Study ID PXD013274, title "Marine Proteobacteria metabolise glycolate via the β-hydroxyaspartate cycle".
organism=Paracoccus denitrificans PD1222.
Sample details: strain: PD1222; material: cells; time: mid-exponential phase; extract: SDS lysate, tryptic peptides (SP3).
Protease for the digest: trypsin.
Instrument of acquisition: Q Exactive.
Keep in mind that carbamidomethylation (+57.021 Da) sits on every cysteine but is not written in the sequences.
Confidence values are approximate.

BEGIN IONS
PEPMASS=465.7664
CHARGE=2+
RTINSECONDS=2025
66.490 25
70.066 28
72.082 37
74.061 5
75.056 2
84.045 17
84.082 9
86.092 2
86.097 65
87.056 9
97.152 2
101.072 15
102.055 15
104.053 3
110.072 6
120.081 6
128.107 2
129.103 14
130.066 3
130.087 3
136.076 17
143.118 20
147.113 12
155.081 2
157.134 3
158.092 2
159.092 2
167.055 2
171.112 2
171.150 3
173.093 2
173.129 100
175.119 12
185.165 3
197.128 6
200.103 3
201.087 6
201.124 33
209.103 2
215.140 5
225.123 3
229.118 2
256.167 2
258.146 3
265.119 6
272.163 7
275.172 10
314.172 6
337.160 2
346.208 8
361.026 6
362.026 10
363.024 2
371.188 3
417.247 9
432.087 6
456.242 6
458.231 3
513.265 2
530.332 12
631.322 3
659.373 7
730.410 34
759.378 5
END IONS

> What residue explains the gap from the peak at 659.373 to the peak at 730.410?
The difference is 71.037, which corresponds to alanine (A), residue mass 71.037.

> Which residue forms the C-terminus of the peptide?
Lysine (K).

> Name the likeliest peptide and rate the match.
SLAELAAQK
Probability: 0.99

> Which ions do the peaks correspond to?
mz,ion
84.045,imm E-H2O
84.082,imm K-NH3
86.097,imm L/I
101.072,imm Q
102.055,imm E
129.103,y1-H2O
130.087,y1-NH3
147.113,y1
173.093,int(AE-CO)
173.129,a2
200.103,int(AQ)
201.087,int(AE)
201.124,b2
256.167,int(LAA)
258.146,y2-NH3
272.163,b3
275.172,y2
314.172,int(LAE)
346.208,y3
417.247,y4
530.332,y5
659.373,y6
730.410,y7

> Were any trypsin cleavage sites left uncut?
Count: 0.

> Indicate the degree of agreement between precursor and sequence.
Referenced to the computed m/z of 465.7664, the error is +0.1 ppm.

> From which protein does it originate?
Peptide chain release factor 2 (prfB, A1B318), residues 130 to 138.

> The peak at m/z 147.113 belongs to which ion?
Ion: y1. m/z: 147.113. Corresponds to the last residue (K), charge 1+.